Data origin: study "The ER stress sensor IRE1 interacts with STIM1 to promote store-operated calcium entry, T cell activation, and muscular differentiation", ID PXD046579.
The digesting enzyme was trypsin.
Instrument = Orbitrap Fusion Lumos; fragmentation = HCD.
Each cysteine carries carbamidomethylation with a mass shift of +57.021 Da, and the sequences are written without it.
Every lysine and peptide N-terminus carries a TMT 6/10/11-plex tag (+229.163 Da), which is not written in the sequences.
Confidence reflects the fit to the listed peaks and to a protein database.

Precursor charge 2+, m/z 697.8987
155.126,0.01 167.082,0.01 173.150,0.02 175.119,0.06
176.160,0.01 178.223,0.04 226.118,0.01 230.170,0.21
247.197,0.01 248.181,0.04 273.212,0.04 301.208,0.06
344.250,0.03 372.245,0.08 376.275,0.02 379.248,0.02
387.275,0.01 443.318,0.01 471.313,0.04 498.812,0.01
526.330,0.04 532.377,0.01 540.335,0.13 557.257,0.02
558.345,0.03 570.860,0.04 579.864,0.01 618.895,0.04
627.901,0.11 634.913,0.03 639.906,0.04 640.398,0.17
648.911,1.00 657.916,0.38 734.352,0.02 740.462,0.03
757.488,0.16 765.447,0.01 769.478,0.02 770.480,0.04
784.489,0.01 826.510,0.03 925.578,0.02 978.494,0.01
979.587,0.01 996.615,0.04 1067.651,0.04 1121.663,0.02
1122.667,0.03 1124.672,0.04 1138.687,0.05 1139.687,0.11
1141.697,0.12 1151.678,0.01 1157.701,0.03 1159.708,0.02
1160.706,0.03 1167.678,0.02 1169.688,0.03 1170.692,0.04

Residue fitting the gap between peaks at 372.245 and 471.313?
The spacing of 99.068 matches valine (V), whose residue mass is 99.068.

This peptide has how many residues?
The peptide has 8 residues.

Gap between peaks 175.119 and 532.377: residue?
The distance between the peaks is 357.258, which fits the residue mass of lysine (K) with a TMT 6/10/11-plex tag, 357.258.

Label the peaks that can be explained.
prec-H3PO4++ = 648.911, whole tag = 230.170, y4 = 757.488, b4-H3PO4 = 540.335, b2 = 372.245, b1 = 301.208, y1 = 175.119, a1 = 273.212, y7-H3PO4 = 996.615, b3 = 471.313, a2 = 344.250, y5-H3PO4 = 826.510, y4-NH3 = 740.462, y6-H3PO4 = 925.578, y4++ = 379.248, y2 = 532.377, a3 = 443.318, internal PQ = 226.118, b6-H3PO4 = 765.447, y7-H3PO4++ = 498.812

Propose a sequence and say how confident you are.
{"AAVS[+79.9663]PQKR": "near certain, 99%"}

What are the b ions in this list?
b1, b2 and b3.

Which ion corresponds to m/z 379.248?
The signal at m/z 379.248 corresponds to y4++, namely the last 4 residues (PQKR), charge 2+.

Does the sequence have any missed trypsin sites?
The number of missed sites is 1: after K7.

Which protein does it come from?
Breast cancer metastasis-suppressor 1 homolog (Brms1, Q99N20), residues 234 to 241 (shared; other genes: 1).